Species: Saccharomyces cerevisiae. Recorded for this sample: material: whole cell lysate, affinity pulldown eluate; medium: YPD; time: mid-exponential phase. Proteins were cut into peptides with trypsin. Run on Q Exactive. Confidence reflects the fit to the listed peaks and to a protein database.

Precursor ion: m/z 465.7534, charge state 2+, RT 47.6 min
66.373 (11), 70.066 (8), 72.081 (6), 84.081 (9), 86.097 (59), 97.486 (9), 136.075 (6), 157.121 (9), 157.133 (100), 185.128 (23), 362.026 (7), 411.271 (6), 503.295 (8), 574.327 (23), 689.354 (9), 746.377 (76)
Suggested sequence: ALGDASLQR
Confidence: 99%
Mods: none; Calculated monoisotopic mass: 929.4930 Da; Share of listed intensity explained: 81%; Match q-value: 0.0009; Source protein: Coatomer subunit beta' (SEC27, P41811); Residues the ladder does not order: A1-L2, S6-R9
Assignments: a2 (157.133), y7 (746.377), Imm-L/I (86.097), b2 (185.128), y5 (574.327), y6 (689.354), y4 (503.295)